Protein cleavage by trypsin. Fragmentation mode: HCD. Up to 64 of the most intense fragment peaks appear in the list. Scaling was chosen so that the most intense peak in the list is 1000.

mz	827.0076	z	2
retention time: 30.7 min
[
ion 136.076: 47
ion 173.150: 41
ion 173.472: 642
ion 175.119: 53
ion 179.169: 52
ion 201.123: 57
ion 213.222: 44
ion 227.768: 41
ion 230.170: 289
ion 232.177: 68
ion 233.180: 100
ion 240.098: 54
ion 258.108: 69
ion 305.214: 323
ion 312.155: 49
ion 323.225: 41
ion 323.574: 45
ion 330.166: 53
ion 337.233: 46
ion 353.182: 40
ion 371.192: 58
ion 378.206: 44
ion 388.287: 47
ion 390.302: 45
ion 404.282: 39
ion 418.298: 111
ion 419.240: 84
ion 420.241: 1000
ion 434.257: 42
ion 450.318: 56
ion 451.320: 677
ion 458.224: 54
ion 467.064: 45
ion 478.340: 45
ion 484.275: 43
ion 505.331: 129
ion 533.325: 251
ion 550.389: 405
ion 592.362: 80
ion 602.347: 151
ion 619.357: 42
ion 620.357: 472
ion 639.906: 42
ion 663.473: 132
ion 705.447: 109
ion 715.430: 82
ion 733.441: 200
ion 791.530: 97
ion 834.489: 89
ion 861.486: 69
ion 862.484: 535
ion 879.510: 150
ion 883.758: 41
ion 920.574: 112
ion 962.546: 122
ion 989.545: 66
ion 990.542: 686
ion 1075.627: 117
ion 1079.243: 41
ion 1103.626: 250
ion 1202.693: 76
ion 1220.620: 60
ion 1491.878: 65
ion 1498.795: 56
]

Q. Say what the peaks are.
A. 451.320 is y1 +K(itraq8), 550.389 is y2 +V, 663.473 is y3 +I, 791.530 is y4 +Q, 920.574 is y5 +E, 420.241 is b1 +(itraq8)-D, 533.325 is b2 +I, 620.357 is b3 +S, 733.441 is b4 +L, 862.484 is b5 +E, 990.542 is b6 +Q, 1103.626 is b7 +I, 1202.693 is b8 +V, 602.347 is b3-H2O, 715.430 is b4-H2O, 505.331 is a2, 592.362 is a3, 705.447 is a4, 834.489 is a5, 962.546 is a6, 1075.627 is a7, 201.123 is internal-IS, 240.098 is internal-EQ-H2O, 258.108 is internal-EQ, 312.155 is internal-SLE-H2O, 330.166 is internal-SLE, 353.182 is internal-LEQ-H2O, 371.192 is internal-LEQ, 458.224 is internal-SLEQ, 484.275 is internal-LEQI, 305.214 is intact tag

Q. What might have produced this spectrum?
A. {"(itraq8)-DISLEQIVK(itraq8)": "99%"}